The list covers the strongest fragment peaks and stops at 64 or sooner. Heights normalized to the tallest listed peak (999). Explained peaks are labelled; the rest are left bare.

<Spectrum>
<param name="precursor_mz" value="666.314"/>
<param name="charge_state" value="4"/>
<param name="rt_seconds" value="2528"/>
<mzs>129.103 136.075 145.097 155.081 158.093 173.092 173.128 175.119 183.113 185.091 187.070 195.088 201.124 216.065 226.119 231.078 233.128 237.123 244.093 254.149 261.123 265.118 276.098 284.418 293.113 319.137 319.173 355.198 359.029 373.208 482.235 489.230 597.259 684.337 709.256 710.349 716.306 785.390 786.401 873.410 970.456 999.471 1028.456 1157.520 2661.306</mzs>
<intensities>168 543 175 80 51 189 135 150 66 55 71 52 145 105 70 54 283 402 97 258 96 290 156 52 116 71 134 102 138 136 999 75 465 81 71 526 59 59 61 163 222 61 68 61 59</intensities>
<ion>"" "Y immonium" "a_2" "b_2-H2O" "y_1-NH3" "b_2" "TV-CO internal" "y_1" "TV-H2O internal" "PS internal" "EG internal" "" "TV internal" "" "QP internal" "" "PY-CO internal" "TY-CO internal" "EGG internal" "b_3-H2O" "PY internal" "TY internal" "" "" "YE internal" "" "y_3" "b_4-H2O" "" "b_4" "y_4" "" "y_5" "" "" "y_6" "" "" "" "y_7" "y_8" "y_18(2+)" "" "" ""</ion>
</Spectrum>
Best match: ATVTYEGGETSQRPSQPYIDYGSR (prob. 0.90)
Modified residues: none
Molecular formula: C114H172N32O42
Calculated monoisotopic mass: 2661.2307 Da
Explained intensity: 81%
Cleavages seen: 10 of 23
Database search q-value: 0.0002
Observed mass: 2661.227 Da

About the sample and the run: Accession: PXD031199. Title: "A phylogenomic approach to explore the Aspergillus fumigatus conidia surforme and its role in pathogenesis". Trypsin shaving of the conidial surface of four Aspergillus species (A. fumigatus, A. fischeri, A. oerlinghausenensis, A. lentulus) in resting and swollen (4 h germinated) conidia. The aim is to find surface proteins unique to A. fumigatus. Three biological replicates per species. Recorded for this sample: material: conidial surface peptides (trypsin shaving); medium: potato dextrose agar. Enzyme used for proteolysis: trypsin. Mass spectrometer: Q Exactive HF.